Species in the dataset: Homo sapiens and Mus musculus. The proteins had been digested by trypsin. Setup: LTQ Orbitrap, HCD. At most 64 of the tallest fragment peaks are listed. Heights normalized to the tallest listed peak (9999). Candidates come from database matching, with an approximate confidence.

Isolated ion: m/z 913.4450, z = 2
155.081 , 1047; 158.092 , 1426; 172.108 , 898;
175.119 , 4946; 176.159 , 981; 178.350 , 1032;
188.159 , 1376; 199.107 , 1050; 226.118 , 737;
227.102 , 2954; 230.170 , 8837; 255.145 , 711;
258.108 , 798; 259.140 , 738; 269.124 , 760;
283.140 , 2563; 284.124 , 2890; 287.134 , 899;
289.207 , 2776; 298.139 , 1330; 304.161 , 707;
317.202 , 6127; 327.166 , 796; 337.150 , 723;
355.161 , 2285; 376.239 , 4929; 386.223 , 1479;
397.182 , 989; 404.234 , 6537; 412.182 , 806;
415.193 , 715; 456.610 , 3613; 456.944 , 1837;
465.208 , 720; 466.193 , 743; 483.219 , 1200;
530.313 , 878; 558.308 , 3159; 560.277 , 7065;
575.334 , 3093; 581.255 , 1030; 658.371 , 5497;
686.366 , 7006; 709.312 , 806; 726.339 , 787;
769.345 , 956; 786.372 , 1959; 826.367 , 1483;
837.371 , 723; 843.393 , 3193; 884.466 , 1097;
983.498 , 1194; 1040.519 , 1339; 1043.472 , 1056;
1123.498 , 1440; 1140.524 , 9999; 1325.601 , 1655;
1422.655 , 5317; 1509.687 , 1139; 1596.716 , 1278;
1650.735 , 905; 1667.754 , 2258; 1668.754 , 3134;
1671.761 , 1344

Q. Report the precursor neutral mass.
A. 1824.875 Da, calculated as (m/z − 1.00728) × 2.

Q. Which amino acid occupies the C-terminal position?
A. Arginine, i.e. R.

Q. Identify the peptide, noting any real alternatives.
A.
1. [TMT6plex]-SSPGQPEAGPEGAQER [very strong]

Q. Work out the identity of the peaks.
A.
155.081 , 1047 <internal PG>; 158.092 , 1426 <y1-17>; 172.108 , 898 <?>;
175.119 , 4946 <y1>; 176.159 , 981 <?>; 178.350 , 1032 <?>;
188.159 , 1376 <?>; 199.107 , 1050 <internal PE-28>; 226.118 , 737 <internal QP>;
227.102 , 2954 <internal PE>; 230.170 , 8837 <cleaved tag>; 255.145 , 711 <?>;
258.108 , 798 <internal QE>; 259.140 , 738 <?>; 269.124 , 760 <?>;
283.140 , 2563 <internal PGQ>; 284.124 , 2890 <internal GPE>; 287.134 , 899 <y2-17>;
289.207 , 2776 <a1>; 298.139 , 1330 <internal PEA>; 304.161 , 707 <y2>;
317.202 , 6127 <b1>; 327.166 , 796 <?>; 337.150 , 723 <internal QPE-18>;
355.161 , 2285 <internal QPE>; 376.239 , 4929 <a2>; 386.223 , 1479 <b2-18>;
397.182 , 989 <?>; 404.234 , 6537 <b2>; 412.182 , 806 <internal GQPE>;
415.193 , 715 <y3-17>; 456.610 , 3613 <?>; 456.944 , 1837 <?>;
465.208 , 720 <?>; 466.193 , 743 <?>; 483.219 , 1200 <internal PEGAQ>;
530.313 , 878 <a4>; 558.308 , 3159 <b4>; 560.277 , 7065 <y5>;
575.334 , 3093 <?>; 581.255 , 1030 <internal PEAGPE>; 658.371 , 5497 <a5>;
686.366 , 7006 <b5>; 709.312 , 806 <?>; 726.339 , 787 <?>;
769.345 , 956 <y7-17>; 786.372 , 1959 <y7>; 826.367 , 1483 <y8-17>;
837.371 , 723 <?>; 843.393 , 3193 <y8>; 884.466 , 1097 <?>;
983.498 , 1194 <b8>; 1040.519 , 1339 <b9>; 1043.472 , 1056 <y10>;
1123.498 , 1440 <y11-17>; 1140.524 , 9999 <y11>; 1325.601 , 1655 <y13>;
1422.655 , 5317 <y14>; 1509.687 , 1139 <y15>; 1596.716 , 1278 <?>;
1650.735 , 905 <?>; 1667.754 , 2258 <?>; 1668.754 , 3134 <?>;
1671.761 , 1344 <?>

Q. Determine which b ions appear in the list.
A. b1, b2, b4, b5, b8 and b9.

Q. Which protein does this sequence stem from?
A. Alpha-taxilin (TXLNA, P40222, Homo sapiens), residues 18 to 33.

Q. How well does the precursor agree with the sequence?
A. Calculated m/z: 913.4475; error: -2.8 ppm.